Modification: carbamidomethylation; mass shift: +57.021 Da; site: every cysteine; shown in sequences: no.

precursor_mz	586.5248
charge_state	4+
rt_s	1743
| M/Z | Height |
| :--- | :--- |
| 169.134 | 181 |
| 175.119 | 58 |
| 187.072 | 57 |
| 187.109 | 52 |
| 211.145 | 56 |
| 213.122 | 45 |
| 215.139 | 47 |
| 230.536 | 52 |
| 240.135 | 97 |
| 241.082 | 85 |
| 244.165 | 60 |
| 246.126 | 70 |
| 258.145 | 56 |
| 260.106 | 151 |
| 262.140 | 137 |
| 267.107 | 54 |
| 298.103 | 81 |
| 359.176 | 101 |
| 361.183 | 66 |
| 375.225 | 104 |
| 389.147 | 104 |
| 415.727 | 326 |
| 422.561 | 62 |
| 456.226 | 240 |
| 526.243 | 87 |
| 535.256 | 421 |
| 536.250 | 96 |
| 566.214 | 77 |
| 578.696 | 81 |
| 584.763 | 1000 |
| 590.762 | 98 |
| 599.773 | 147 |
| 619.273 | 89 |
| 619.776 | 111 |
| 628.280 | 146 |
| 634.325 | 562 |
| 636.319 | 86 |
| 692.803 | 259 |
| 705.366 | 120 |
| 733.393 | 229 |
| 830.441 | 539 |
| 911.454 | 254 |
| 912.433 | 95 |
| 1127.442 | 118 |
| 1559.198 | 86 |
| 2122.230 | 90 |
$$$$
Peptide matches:
1. KETASQHEGTEGEEPVVCLDK, probability 99%
PTMs: only the fixed ones | Chemical formula: C96H155N27O39S | Theoretical neutral mass: 2342.0696 Da | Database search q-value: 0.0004 | Measured neutral mass: 2342.070 Da
Fragment ions:
* 262.140 = y2
* 375.225 = y3
* 535.256 = y4
* 634.325 = y5
* 733.393 = y6
* 830.441 = y7
* 415.727 = y7++
* 258.145 = b2
* 599.773 = b11++
* 628.280 = b12++
* 692.803 = b13++
* 536.250 = y9-NH3++
* 240.135 = b2-H2O
* 526.243 = b10-H2O++
* 590.762 = b11-H2O++
* 619.273 = b12-H2O++
* 187.072 = internal-EG
* 260.106 = internal-VC
* 267.107 = internal-HE
* 359.176 = internal-VVC
* 389.147 = internal-CLD
* 456.226 = internal-PVVC
* 619.776 = b12-H2O++ M+1

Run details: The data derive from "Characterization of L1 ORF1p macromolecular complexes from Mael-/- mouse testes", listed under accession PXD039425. Organism: Mus musculus. Conditions of this sample: strain: C57BL/6; material: testis extract; genotype: Mael knockout; time: 3 months of age; treatment: anti-ORF1p immunoprecipitation; extract: 300 mM KCl wash; rnase treatment: none. Proteins were subjected to digestion with trypsin. Acquired on Q Exactive with HCD.